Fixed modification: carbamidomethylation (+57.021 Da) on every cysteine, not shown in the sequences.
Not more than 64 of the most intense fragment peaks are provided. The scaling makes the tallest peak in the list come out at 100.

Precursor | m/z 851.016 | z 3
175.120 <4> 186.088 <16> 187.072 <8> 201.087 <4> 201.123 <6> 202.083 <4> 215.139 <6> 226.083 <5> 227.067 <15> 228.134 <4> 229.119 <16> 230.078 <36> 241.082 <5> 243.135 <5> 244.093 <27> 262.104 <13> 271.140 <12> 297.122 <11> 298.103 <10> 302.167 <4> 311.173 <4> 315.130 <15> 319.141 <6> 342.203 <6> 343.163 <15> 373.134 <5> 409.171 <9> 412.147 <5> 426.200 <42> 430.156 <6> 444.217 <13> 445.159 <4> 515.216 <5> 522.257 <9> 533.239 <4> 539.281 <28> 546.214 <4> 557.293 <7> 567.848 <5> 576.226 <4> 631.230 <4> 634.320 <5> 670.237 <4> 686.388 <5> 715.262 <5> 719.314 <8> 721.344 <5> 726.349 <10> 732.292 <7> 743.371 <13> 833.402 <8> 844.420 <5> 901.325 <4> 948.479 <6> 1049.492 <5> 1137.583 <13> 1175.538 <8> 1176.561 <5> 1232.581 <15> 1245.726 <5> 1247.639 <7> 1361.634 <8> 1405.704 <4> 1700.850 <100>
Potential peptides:
#1 DNLTLWTSDNQGEGEDAEEGQEN, fairly confident
Modifications: none
Elemental formula: C102H151N29O48
Bond coverage: 7 of 22
Protein match: Tyrosine 3-monooxygenase/tryptophan 5-monooxygenase activation protein, beta polypeptide like isoform X1 (ywhabl, Q6P102)
Organism: Danio rerio
Measured neutral mass: 2550.026 Da
Order not fixed by the main ion series: D1-N2, T4-L5, S8-E18, E19-Q21, E22-N23
Peak labels:
- 426.200: b4-H2O
- 230.078: b2
- 539.281: b5-H2O
- 244.093: y2-H2O
- 315.130: int(QGE)
- 343.163: b3
- 262.104: y2
- 743.371: b6
- 297.122: int(QGE-H2O)
- 726.349: b6-NH3
- 557.293: b5
- 430.156: y4-NH3
- 844.420: b7
- 373.134: y3-NH3
- 202.083: a2
- 445.159: int(EDAE)
- 576.226: y5

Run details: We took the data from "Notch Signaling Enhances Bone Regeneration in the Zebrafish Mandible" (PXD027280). Sample source (organism): Danio rerio. Sample conditions: material: regenerating mandible tissue. Protease for the digest: trypsin. Which instrument? Q Exactive HF. Fragment m/z values are singly charged equivalents where a charge could be assigned, and as recorded otherwise.